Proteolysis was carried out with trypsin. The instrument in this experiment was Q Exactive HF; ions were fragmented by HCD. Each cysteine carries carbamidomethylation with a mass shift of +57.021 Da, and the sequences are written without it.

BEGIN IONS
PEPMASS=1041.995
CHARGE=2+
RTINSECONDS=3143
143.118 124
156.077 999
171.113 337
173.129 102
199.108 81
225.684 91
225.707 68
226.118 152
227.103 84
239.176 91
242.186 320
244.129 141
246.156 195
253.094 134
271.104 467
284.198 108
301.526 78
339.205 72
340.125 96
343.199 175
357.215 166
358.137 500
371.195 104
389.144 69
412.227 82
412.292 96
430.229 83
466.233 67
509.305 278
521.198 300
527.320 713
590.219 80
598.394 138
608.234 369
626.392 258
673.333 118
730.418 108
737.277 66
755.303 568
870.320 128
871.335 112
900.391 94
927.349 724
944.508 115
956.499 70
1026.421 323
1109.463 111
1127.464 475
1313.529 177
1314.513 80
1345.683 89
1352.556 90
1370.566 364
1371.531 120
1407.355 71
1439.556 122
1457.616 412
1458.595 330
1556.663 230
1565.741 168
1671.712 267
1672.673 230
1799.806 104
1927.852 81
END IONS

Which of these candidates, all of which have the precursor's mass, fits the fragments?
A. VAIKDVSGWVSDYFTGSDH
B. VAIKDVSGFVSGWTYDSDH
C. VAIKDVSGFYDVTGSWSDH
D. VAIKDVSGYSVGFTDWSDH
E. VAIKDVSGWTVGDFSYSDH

E, which is VAIKDVSGWTVGDFSYSDH.

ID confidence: secure, 99%
Identified fragments: {"143.118": "a2", "156.077": "y1", "171.113": "b2", "242.186": "internal IK", "244.129": "internal KD", "253.094": "y2-18", "271.104": "y2", "284.198": "b3", "340.125": "y3-18", "343.199": "internal KDV", "357.215": "internal IKD", "358.137": "y3", "412.292": "b4", "430.229": "internal KDVS", "509.305": "b5-18", "521.198": "y4", "527.320": "b5", "590.219": "y5-18", "598.394": "a6", "608.234": "y5", "626.392": "b6", "755.303": "y6", "870.320": "y7", "900.391": "y16(2+)", "927.349": "y8", "1026.421": "y9", "1109.463": "y10-18", "1127.464": "y10", "1313.529": "y11", "1352.556": "y12-18", "1370.566": "y12", "1457.616": "y13", "1556.663": "y14", "1671.712": "y15", "1799.806": "y16"}